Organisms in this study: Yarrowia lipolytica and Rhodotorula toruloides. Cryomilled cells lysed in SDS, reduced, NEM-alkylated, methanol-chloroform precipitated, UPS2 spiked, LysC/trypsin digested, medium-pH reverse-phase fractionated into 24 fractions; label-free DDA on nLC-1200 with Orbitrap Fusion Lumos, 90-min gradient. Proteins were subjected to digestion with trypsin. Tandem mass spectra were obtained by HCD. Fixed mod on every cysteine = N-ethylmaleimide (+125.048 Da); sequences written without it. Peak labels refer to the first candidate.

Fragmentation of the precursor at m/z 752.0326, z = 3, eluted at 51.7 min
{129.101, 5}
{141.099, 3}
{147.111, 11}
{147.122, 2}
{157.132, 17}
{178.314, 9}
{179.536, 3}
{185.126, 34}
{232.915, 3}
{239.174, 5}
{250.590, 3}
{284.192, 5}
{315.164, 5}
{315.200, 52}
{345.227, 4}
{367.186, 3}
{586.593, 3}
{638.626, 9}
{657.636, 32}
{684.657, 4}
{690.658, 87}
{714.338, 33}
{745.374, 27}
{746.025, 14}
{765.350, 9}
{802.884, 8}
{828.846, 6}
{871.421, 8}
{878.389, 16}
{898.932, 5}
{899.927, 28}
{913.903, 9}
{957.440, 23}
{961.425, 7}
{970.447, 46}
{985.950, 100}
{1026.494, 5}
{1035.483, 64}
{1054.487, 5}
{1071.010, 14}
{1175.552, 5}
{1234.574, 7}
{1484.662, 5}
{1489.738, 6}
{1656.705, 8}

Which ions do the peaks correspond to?
mz,ion
129.101,y(1)-H2O
147.111,y(1)
157.132,a(2)
185.126,b(2)
284.192,b(3)
315.200,y(3)
657.636,y(18)^3
690.658,y(19)^3
714.338,y(20)^3
745.374,y(13)^2
746.025,precursor-H2O^3
765.350,b(8)
802.884,y(14)^2
871.421,y(15)^2
899.927,y(16)^2
957.440,y(17)^2
970.447,b(18)^2
985.950,y(18)^2
1026.494,y(19)-H2O^2
1035.483,y(19)^2
1054.487,b(20)^2
1071.010,y(20)^2
1234.574,y(11)
1489.738,y(13)

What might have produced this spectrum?
  LAVGDGHDVRPAASEYWDPAK - very strong